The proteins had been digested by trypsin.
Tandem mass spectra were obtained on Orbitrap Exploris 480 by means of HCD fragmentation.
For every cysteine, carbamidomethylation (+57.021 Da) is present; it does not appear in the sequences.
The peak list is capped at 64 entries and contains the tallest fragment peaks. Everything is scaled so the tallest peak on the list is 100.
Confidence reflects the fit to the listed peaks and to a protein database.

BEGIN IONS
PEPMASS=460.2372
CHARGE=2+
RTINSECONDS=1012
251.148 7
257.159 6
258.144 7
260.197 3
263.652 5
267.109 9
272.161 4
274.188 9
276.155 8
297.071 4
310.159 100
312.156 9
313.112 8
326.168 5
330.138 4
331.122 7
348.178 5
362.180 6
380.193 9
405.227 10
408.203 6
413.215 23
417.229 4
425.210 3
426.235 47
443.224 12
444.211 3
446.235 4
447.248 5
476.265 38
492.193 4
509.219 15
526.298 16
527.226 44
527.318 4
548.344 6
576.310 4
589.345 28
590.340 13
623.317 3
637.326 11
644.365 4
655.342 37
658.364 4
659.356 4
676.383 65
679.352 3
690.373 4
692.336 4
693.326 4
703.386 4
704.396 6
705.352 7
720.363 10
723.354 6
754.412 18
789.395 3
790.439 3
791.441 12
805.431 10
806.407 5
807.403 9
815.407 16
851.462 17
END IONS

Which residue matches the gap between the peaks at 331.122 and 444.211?
That is a gap of 113.089, so it matches leucine or isoleucine (L/I) (residue mass 113.084).

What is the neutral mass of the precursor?
Evaluating 2 × (m/z − 1.00728) gives 918.460 Da.

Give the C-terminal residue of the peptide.
R, that is, arginine.

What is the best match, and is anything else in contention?
NESIAMVR - 0.99

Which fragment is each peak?
| m/z | ion |
|---|---|
| 257.16 | y2-NH3 |
| 272.16 | int SIA |
| 274.19 | y2 |
| 313.11 | b3-H2O |
| 331.12 | b3 |
| 405.23 | y3 |
| 444.21 | b4 |
| 476.27 | y4 |
| 589.35 | y5 |
| 658.36 | y6-H2O |
| 659.36 | y6-NH3 |
| 676.38 | y6 |
| 805.43 | y7 |

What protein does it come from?
PspA/IM30 family protein (BHS09_28545, A0AAE6KUN0), residues 42 to 49; the same sequence is also encoded elsewhere (other genes: 1).